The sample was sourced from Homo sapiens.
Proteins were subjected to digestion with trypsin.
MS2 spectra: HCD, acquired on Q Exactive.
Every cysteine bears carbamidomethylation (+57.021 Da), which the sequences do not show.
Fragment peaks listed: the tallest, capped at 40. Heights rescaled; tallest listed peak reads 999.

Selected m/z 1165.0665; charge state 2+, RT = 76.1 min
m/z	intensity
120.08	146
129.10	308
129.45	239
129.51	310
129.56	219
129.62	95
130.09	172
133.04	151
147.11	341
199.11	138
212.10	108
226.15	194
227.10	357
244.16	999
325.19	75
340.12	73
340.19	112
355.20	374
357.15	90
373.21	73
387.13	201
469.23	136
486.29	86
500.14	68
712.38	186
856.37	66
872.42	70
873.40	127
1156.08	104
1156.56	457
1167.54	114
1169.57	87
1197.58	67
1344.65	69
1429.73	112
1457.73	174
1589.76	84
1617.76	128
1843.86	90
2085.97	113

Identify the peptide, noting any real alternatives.
1. QNNCLSRPNIFLCPEIEPK: very high

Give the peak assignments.
- 120.08: Imm-F
- 129.10: y1-H2O
- 130.09: y1-NH3
- 133.04: Imm-C(cam)
- 147.11: y1
- 199.11: internal PE-CO
- 212.10: internal PN
- 226.15: y2-H2O
- 227.10: internal PE
- 244.16: y2
- 325.19: internal PNI
- 340.12: b3-NH3
- 340.19: internal PEI
- 355.20: y3-H2O
- 357.15: b3
- 373.21: y3
- 387.13: internal CPE
- 469.23: internal PEIE
- 486.29: y4
- 712.38: y6
- 856.37: b7-NH3
- 872.42: y7
- 873.40: b7
- 1156.08: parent-H2O^2
- 1156.56: parent-NH3^2
- 1197.58: b10
- 1344.65: b11
- 1429.73: a12
- 1457.73: b12
- 1589.76: a13
- 1617.76: b13
- 1843.86: b15
- 2085.97: b17

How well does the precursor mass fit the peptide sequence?
The computed m/z is 1165.0750; the error is therefore -7.3 ppm.

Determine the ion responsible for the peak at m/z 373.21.
Identity of m/z 373.21: y3 - the last 3 residues (EPK), charge 1+.

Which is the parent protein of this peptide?
SWI/SNF complex subunit SMARCC2 (SMARCC2, Q8TAQ2), residues 133 to 151.